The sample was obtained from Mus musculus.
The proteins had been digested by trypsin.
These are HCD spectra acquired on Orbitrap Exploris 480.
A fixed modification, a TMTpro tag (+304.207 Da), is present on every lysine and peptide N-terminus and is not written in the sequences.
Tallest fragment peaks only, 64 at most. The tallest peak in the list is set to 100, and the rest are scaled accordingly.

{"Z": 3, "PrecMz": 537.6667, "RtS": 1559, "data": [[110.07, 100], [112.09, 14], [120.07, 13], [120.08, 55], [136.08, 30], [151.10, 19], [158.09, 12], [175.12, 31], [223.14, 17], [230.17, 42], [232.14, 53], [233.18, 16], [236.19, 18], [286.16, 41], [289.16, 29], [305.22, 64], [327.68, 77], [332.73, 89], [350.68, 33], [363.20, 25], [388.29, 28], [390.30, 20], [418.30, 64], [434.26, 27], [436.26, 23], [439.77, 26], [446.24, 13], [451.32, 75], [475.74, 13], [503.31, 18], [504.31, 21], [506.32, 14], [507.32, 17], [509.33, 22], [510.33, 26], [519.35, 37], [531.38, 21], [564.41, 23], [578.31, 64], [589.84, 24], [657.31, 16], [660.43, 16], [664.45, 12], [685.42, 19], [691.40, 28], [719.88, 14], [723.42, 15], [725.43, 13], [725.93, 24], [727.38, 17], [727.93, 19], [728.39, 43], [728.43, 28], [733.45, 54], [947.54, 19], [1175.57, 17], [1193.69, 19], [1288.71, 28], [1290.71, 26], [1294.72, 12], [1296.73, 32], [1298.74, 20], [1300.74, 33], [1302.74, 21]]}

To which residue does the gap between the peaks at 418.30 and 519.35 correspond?
Observed 101.05, residue mass 101.05, matched to threonine (T).

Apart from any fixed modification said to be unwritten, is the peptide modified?
Modifications to report: none.

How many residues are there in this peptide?
Residue count: 9.

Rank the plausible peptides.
{"LTVDVDGRK": "high, 95%"}

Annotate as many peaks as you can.
451.32: y1
664.45: y3
332.73: y3^2
439.77: y5^2
1193.69: y8
418.30: b1
519.35: b2
733.45: b4
947.54: b6
390.30: a1
112.09: imm R-NH3
305.22: tag ion

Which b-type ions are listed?
b1, b2, b4 and b6.

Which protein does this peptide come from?
RNA cytosine C(5)-methyltransferase NSUN2 (Nsun2, Q1HFZ0), residues 249 to 257.

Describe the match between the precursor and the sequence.
Against the calculated m/z of 537.6622, the error is +8.3 ppm.

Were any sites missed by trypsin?
The missed-cleavage count is 1, with no cut after R8.